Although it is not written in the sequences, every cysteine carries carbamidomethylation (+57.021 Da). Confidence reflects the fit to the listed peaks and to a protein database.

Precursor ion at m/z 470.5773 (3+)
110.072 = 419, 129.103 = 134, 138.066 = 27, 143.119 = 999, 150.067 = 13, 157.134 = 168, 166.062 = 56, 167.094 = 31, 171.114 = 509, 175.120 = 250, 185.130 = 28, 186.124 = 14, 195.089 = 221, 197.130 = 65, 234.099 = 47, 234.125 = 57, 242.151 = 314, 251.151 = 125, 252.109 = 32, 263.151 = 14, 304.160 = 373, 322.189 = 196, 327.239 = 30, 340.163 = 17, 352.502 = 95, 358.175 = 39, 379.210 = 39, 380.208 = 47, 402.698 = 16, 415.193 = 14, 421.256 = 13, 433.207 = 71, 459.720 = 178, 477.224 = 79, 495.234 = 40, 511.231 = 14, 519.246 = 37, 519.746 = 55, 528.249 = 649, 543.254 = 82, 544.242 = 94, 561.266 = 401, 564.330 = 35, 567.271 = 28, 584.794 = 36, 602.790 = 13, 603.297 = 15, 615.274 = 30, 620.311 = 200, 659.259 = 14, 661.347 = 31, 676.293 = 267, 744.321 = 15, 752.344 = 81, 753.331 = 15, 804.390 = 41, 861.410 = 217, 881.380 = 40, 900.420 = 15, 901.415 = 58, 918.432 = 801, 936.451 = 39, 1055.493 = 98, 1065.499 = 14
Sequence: AVAIHGGKDQEER
How sure: 0.99
Modifications: none
Theoretical neutral mass: 1408.7059 Da
Precursor error: +3.0 ppm
Share of listed intensity explained: 86%
Protein match: Probable ATP-dependent RNA helicase DDX41 (DDX41, Q9UJV9)
Organism: Homo sapiens
Measured neutral mass: 1408.710 Da
Explained peaks: 110.072 = immonium H; 143.119 = a2; 157.134 = int. AI-CO; 167.094 = int. HG-CO; 171.114 = b2; 175.120 = y1; 185.130 = int. AI; 186.124 = int. GK; 195.089 = int. HG; 242.151 = b3; 251.151 = int. IH; 252.109 = int. HGG; 304.160 = y2; 322.189 = int. AIH; 358.175 = int. GGKD; 379.210 = int. AIHG; 380.208 = int. HGGK; 402.698 = y6++; 415.193 = y3-H2O; 421.256 = int. VAIH; 433.207 = y3; 459.720 = y8++; 519.246 = y9-H2O++; 528.249 = y9++; 543.254 = y4-H2O; 544.242 = y4-NH3; 561.266 = y4; 584.794 = y10++; 620.311 = y11++; 676.293 = y5; 804.390 = y6; 861.410 = y7; 900.420 = y8-H2O; 918.432 = y8; 1055.493 = y9

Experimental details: The sample was sourced from Homo sapiens. The data were collected using HCD fragmentation.